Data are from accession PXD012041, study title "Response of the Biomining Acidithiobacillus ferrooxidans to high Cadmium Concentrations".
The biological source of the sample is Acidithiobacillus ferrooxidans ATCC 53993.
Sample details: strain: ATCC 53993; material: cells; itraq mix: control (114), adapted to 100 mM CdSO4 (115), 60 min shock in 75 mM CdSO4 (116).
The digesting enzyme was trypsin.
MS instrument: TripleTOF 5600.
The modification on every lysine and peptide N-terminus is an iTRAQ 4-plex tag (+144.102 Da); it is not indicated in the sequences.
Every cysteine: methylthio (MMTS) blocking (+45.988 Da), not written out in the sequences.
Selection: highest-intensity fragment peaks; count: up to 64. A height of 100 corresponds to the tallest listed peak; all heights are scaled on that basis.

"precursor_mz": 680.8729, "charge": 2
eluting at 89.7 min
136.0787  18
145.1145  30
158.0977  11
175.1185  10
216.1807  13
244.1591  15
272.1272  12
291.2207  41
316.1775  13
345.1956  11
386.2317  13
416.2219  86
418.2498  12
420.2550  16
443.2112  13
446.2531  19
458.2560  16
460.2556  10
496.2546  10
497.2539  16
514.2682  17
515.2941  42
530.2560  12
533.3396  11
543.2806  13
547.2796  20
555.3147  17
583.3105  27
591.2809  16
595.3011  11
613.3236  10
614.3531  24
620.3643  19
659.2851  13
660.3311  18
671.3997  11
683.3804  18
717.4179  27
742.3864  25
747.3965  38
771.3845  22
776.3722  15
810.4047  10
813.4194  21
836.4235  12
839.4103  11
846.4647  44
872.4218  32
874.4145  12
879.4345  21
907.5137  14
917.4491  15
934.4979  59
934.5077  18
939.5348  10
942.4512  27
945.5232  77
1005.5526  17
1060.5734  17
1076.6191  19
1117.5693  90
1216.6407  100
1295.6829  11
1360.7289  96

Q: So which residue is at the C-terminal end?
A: Arginine, i.e. R.

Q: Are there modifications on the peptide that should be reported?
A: None to report.

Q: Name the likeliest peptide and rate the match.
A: VGDVVSISGLDR, probability 99%

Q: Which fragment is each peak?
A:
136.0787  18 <?>
145.1145  30 <?>
158.0977  11 <?>
175.1185  10 <y1>
216.1807  13 <a1>
244.1591  15 <?>
272.1272  12 <?>
291.2207  41 <?>
316.1775  13 <?>
345.1956  11 <?>
386.2317  13 <?>
416.2219  86 <b3>
418.2498  12 <?>
420.2550  16 <?>
443.2112  13 <?>
446.2531  19 <?>
458.2560  16 <?>
460.2556  10 <y4>
496.2546  10 <?>
497.2539  16 <?>
514.2682  17 <?>
515.2941  42 <b4>
530.2560  12 <y5-NH3>
533.3396  11 <?>
543.2806  13 <?>
547.2796  20 <y5>
555.3147  17 <?>
583.3105  27 <?>
591.2809  16 <?>
595.3011  11 <?>
613.3236  10 <?>
614.3531  24 <b5>
620.3643  19 <?>
659.2851  13 <?>
660.3311  18 <?>
671.3997  11 <?>
683.3804  18 <b6-H2O>
717.4179  27 <?>
742.3864  25 <?>
747.3965  38 <y7>
771.3845  22 <?>
776.3722  15 <?>
810.4047  10 <?>
813.4194  21 <?>
836.4235  12 <?>
839.4103  11 <?>
846.4647  44 <y8>
872.4218  32 <?>
874.4145  12 <?>
879.4345  21 <?>
907.5137  14 <?>
917.4491  15 <?>
934.4979  59 <?>
934.5077  18 <?>
939.5348  10 <?>
942.4512  27 <?>
945.5232  77 <y9>
1005.5526  17 <?>
1060.5734  17 <y10>
1076.6191  19 <?>
1117.5693  90 <y11>
1216.6407  100 <?>
1295.6829  11 <?>
1360.7289  96 <?>

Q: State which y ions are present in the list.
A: y1, y4, y5, y7, y8, y9, y10 and y11.